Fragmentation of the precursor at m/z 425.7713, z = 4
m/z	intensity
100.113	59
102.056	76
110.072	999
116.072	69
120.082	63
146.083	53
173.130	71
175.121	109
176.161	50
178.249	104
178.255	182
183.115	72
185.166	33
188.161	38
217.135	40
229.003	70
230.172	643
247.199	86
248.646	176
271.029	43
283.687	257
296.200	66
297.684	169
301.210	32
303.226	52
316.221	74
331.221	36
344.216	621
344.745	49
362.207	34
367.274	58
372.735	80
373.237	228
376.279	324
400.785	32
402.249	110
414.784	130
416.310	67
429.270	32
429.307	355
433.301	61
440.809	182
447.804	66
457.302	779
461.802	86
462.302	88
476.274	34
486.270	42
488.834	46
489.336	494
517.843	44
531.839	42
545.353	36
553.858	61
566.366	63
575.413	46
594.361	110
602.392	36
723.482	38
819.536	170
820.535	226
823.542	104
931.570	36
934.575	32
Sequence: [TMT6plex]-NLHEPFK[TMT6plex]K[TMT6plex]
Confidence: confident
Also possible: none
Mods: a TMT 6/10/11-plex tag on the N-terminus, a TMT 6/10/11-plex tag on K7 and a TMT 6/10/11-plex tag on K8 | Calculated mass: 1699.0390 Da | Mass error: +10.1 ppm | Intensity explained: 59% | Bonds covered: 7 of 7 | From protein: histidine kinase (Dhaf_3229, B8G1J5) | Position in protein: 250-257 | Neutral mass: 1699.056 Da | Residues whose order the peaks leave open: none
Explained peaks: y(1)+ = 376.279, y(2)++ = 367.274, y(3)++ = 440.809, y(4)++ = 489.336, y(5)++ = 553.858, b(1)+ = 344.216, b(2)+ = 457.302, b(3)+ = 594.361, b(3)++ = 297.684, b(4)++ = 362.207, a(1)+ = 316.221, a(2)+ = 429.307, a(3)+ = 566.366, int. PFK[TMT6plex] = 602.392, immonium E = 102.056, immonium H = 110.072, immonium F = 120.082, intact tag = 230.172

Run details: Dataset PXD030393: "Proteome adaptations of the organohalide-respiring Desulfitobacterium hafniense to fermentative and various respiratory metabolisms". Species sampled: Desulfitobacterium hafniense DCB-2. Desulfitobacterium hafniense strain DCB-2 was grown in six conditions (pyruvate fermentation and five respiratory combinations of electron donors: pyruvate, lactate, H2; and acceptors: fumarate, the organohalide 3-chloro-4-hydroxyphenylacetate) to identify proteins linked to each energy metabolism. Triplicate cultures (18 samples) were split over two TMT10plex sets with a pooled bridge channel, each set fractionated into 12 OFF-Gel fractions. Proteolytic enzyme: trypsin. Data were collected with HCD fragmentation on Orbitrap Fusion Lumos.